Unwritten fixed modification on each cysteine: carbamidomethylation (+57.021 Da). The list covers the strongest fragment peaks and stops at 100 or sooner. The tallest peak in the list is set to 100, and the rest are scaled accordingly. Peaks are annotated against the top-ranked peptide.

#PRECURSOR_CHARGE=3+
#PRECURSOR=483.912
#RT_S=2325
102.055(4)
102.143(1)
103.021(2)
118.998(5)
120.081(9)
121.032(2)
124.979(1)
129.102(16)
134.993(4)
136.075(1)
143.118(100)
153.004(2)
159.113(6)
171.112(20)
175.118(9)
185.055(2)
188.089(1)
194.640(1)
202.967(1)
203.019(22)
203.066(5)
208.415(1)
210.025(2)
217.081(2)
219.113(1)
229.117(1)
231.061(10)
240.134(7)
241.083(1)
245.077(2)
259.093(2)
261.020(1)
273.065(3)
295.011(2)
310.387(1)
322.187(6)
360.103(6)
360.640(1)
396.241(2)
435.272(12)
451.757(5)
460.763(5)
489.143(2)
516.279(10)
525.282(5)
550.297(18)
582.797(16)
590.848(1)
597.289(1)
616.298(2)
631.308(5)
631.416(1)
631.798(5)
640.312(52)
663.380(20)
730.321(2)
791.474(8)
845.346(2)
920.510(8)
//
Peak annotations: 102.055: imm(E), 120.081: imm(F), 143.118: a2, 171.112: b2, 175.118: y1, 203.066: DD-CO internal, 217.081: DE-CO internal, 229.117: LD internal, 231.061: DD internal, 241.083: EE-H2O internal, 245.077: DE internal, 259.093: EE internal, 322.187: y2, 360.103: DDE internal, 396.241: y6(2+), 435.272: y3, 451.757: y7-H2O(2+), 460.763: y7(2+), 489.143: DDEE internal, 516.279: y8-H2O(2+), 525.282: y8(2+), 550.297: y4, 582.797: y9(2+), 631.308: y10-H2O(2+), 631.798: y10-NH3(2+), 640.312: y10(2+), 663.380: y5, 791.474: y6, 920.510: y7
ID: GLDDEEKLDLFR
Certainty: high
PTMs: none
Elemental formula: C63H100N16O23
Calculated monoisotopic mass: 1448.7147 Da
Matched intensity: 78%
Protein match: Unconventional myosin-VI (MYO6, Q9UM54)
Order not shown by the fragments: G1-L2

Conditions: Sample organism: Homo sapiens. Conditions of this sample: strain: HUVEC; material: endothelial cell lysate immunoprecipitate; genotype: p130Cas 15F mutant overexpression; treatment: untreated; time: 0 min; extract: p130Cas IP; method: nanoLC-MS/MS Q Exactive, label-free DDA. Fragmentation type: HCD.